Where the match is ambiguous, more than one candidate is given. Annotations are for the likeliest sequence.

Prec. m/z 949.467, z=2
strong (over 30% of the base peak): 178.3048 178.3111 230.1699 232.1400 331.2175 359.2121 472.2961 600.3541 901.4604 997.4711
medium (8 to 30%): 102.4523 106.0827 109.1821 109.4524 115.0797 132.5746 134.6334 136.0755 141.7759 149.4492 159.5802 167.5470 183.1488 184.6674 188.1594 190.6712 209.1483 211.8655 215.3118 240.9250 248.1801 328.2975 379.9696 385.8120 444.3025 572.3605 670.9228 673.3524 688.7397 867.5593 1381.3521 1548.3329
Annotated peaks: 136.0755 immonium Y; 230.1699 intact tag; 232.1400 y2; 331.2175 a1; 359.2121 b1; 444.3025 a2; 472.2961 b2; 572.3605 a3; 600.3541 b3; 901.4604 b5; 997.4711 y9
Rank 1: (tmt)-EIQWDYGPIGYDGR (medium)
Precursor neutral mass: 1896.919 Da

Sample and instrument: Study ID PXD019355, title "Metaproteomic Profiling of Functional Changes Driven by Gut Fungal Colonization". Sampled organism(s): Mus musculus. The sample: material: jejunal tissue. Digestion: trypsin. Spectra were recorded on Orbitrap Fusion Lumos using HCD fragmentation.